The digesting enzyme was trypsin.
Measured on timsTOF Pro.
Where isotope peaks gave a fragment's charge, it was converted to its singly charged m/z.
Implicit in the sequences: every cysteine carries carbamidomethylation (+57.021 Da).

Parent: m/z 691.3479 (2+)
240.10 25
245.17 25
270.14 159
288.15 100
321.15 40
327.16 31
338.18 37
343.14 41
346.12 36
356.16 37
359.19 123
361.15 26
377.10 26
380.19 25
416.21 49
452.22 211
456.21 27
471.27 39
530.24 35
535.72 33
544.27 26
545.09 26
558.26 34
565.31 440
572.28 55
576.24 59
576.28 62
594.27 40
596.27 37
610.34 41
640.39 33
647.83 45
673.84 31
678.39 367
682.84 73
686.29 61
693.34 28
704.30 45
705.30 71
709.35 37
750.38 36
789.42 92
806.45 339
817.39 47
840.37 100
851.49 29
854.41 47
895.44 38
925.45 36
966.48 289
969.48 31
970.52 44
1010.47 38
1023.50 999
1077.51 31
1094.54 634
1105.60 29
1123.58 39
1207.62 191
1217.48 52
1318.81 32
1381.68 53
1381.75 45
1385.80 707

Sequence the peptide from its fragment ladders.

For the precursor at m/z 691.3479 in charge state 2+, the neutral mass is 1380.681 Da.

The y series is read from the C-terminus and starts from water plus a proton (19.018):
y2 338.18: +319.16 = possibly R + Y (order not shown)
y3 452.22: +114.04 = N
y4 565.31: +113.09 = L/I
y5 678.39: +113.08 = L/I
y6 806.45: +128.06 = Q
y7 966.48: +160.03 = C(+57.02)
y8 1023.50: +57.02 = G
y9 1094.54: +71.04 = A
y10 1207.62: +113.08 = L/I
Taking the last y ion from MH+ leaves 174.07 = possibly S + S

Take a proton (1.007) as the start and read the b series from the N-terminus:
b 288.15: +287.14 = possibly M + R, or T + W (order not shown)
b 359.19: +71.04 = A
b 416.21: +57.02 = G
b 576.24: +160.03 = C(+57.02)
b 704.30: +128.06 = Q
b 817.39: +113.09 = L/I

Combined: [gap 174.07]LAGCQLLN[gap 319.16]. These steps give only the mass of each gap. Mass does not tell L from I, so L stands for either.

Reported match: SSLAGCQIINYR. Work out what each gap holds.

SS weighs 174.064, for the gap of 174.07.
YR weighs 319.164, for the gap of 319.16.
Its calculated mass is 1380.682 Da, and the precursor gives 1380.681.

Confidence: 99%
What each peak is: 338.18 (y(2)) | 452.22 (y(3)) | 565.31 (y(4)) | 678.39 (y(5)) | 806.45 (y(6)) | 966.48 (y(7)) | 1023.50 (y(8)) | 1094.54 (y(9)) | 1207.62 (y(10)) | 647.83 (y(11)++) | 288.15 (b(3)) | 359.19 (b(4)) | 416.21 (b(5)) | 576.24 (b(6)) | 704.30 (b(7)) | 817.39 (b(8)) | 321.15 (y(2)-NH3) | 789.42 (y(6)-NH3) | 1077.51 (y(9)-NH3) | 270.14 (b(3)-H2O) | 686.29 (b(7)-H2O) | 682.84 (precursor-NH3++) | 1381.68 (precursor) | 346.12 (internal-GCQ)